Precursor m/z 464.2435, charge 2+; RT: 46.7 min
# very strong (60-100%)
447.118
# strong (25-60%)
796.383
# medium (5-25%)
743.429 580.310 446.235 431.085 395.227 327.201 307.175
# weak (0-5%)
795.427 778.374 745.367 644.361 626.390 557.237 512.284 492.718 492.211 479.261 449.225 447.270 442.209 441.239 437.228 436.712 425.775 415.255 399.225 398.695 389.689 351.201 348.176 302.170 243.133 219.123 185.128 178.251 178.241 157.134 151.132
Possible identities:
- DHILTSEL: high, 90%
Monoisotopic mass: 926.4709 Da
Matched intensity: 19%
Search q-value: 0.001
Protein match: Zinc finger protein 711 (ZNF711, Q9Y462)
Residues: 110-117
Species: Homo sapiens
Observed mass: 926.472 Da
Peaks accounted for: 243.13 [y2-H2O], 348.18 [y3], 389.69 [b7-H2O^2], 398.70 [b7^2], 449.23 [y4], 479.26 [b4], 580.31 [b5], 778.37 [b7-H2O], 796.38 [b7]

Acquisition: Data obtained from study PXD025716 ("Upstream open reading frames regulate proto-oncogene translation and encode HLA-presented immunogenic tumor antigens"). In terms of species, the sample is from Homo sapiens. These are peptides measured without any protease digest. Fragmentation = CID.